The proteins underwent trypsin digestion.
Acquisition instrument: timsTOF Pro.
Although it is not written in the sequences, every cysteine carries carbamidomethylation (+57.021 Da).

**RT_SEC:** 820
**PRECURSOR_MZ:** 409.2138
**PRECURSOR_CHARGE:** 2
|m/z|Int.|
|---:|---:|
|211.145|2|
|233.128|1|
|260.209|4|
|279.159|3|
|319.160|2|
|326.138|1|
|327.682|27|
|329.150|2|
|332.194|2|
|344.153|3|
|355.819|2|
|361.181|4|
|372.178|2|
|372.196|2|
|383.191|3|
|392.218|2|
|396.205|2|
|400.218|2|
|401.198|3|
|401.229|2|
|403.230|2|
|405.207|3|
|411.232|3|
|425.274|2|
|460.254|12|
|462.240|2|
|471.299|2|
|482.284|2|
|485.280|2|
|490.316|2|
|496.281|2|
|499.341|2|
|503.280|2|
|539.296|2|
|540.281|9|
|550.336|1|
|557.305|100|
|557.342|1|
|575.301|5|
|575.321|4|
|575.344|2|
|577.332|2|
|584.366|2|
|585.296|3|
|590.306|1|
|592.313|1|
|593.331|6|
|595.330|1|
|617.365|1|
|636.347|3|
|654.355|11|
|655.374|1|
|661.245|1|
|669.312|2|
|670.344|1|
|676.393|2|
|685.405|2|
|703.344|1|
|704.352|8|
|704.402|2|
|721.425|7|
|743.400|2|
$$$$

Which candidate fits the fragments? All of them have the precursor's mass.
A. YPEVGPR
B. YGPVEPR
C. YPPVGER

Answer: C
How many b and y ions match? 4 for A, 2 for B and 6 for C.

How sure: almost certain
Annotated peaks: 233.128 (a2+), 279.159 (y5++), 327.682 (y6++), 344.153 (y3-NH3+), 361.181 (y3+), 383.191 (int(PVGE)), 460.254 (y4+), 539.296 (y5-H2O+), 540.281 (y5-NH3+), 557.305 (y5+), 636.347 (y6-H2O+), 654.355 (y6+)